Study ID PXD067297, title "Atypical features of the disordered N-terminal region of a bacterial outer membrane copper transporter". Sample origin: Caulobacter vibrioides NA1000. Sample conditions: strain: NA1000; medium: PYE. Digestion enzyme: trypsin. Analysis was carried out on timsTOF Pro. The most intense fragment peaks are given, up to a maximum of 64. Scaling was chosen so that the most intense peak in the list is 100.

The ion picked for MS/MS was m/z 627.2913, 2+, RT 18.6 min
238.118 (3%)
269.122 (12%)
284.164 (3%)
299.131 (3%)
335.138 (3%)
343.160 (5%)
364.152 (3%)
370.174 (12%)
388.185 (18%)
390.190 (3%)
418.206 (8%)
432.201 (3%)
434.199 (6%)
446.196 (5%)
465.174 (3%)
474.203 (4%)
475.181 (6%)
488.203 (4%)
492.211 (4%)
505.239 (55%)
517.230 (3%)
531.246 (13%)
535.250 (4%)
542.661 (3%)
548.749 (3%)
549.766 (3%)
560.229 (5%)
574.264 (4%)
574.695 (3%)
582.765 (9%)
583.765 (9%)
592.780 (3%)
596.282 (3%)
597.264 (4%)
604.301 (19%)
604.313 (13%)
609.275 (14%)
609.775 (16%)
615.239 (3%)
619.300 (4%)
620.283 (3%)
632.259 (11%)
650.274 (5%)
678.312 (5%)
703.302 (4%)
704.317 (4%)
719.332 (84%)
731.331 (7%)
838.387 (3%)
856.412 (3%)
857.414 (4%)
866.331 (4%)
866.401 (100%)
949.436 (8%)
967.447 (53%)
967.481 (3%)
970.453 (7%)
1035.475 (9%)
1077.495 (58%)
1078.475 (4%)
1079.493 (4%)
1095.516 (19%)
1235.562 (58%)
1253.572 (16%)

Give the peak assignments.
- b3-H2O, 269.122
- int(TFD), 364.152
- b4-H2O, 370.174
- b4, 388.185
- y3, 418.206
- y4-NH3, 488.203
- int(QTFD), 492.211
- y4, 505.239
- b5-H2O, 517.230
- b5, 535.250
- y10-H2O++, 582.765
- y5, 604.301
- b6-H2O, 632.259
- b6, 650.274
- y6, 719.332
- b7-H2O, 731.331
- y7, 866.401
- y8-H2O, 949.436
- y8, 967.447
- y9-H2O, 1077.495
- y9-NH3, 1078.475
- y9, 1095.516
- parent, 1253.572

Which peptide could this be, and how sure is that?
ASQTFDVSNER [99%]

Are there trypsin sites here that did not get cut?
Count: 0.

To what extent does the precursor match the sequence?
The expected m/z is 627.2915, making the error -0.3 ppm.

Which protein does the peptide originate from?
CsgG-related curli protein (CCNA_01766, A0A0H3C7C9), residues 190 to 200.

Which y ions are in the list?
y3, y4, y5, y6, y7, y8 and y9.